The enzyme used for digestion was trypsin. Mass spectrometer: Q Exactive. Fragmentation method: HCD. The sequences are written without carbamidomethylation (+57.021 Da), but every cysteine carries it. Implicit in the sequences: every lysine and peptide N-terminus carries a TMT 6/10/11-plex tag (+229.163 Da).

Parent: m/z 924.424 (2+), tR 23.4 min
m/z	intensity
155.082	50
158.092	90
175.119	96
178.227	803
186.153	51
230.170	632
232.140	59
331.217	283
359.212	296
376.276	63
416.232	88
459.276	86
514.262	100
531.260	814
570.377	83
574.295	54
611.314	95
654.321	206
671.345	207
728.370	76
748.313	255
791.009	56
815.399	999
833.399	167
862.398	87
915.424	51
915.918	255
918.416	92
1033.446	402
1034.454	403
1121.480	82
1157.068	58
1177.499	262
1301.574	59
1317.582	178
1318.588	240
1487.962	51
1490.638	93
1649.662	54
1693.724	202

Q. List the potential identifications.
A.
1) EGDCGLGDSGPPGTSGR [0.99]

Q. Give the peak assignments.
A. 155.082 [GP internal], 158.092 [y1-NH3], 175.119 [y1], 230.170 [tag ion], 232.140 [y2], 331.217 [a1], 359.212 [b1], 416.232 [b2], 531.260 [b3], 574.295 [y6], 654.321 [y7-NH3], 671.345 [y7], 728.370 [y8], 748.313 [b5], 815.399 [y9], 915.424 [precursor-H2O^2], 918.416 [b7], 1033.446 [b8], 1034.454 [b8+i], 1177.499 [b10], 1317.582 [y14], 1318.588 [y14+i]

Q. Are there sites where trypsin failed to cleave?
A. Missed cleavages: none.